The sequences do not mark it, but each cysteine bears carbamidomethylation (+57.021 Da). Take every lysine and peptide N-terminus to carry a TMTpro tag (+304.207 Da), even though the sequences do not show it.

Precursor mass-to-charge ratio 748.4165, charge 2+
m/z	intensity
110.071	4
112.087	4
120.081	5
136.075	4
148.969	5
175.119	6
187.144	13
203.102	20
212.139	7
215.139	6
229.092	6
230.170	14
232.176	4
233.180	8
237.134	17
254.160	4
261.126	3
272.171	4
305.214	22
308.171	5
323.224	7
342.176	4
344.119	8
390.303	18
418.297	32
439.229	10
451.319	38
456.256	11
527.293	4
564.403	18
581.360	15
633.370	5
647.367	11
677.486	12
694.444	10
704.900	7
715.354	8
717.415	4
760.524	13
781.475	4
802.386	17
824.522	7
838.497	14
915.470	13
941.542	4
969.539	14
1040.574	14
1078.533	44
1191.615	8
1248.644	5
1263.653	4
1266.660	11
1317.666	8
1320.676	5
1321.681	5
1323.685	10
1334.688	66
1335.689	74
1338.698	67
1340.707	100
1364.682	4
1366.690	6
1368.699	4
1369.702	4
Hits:
1. IYISGMAPRPS [0.99]
Calculated monoisotopic mass: 1494.8189 Da
Error: -0.3 ppm
Bonds covered: 8 of 10
Protein: Vitronectin (VTN, P04004)
Location: 354-364
Observed mass: 1494.818 Da
Cleavage: one end was not made by the enzyme
Residues whose order the peaks leave open: P8-R9, P10-S11
Ions assigned: 112.087 (immonium R-NH3), 136.075 (immonium Y), 203.102 (y2), 305.214 (whole tag), 342.176 (y3-NH3), 390.303 (a1), 418.297 (b1), 439.229 (y4-NH3), 456.256 (y4), 527.293 (y5), 581.360 (b2), 647.367 (b9++), 694.444 (b3), 715.354 (y7), 781.475 (b4), 802.386 (y8), 838.497 (b5), 915.470 (y9), 941.542 (a6), 969.539 (b6), 1040.574 (b7), 1078.533 (y10)

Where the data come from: Sample origin: Homo sapiens. The digest was prepared with trypsin. Spectra from Orbitrap Exploris 480, fragmentation method HCD.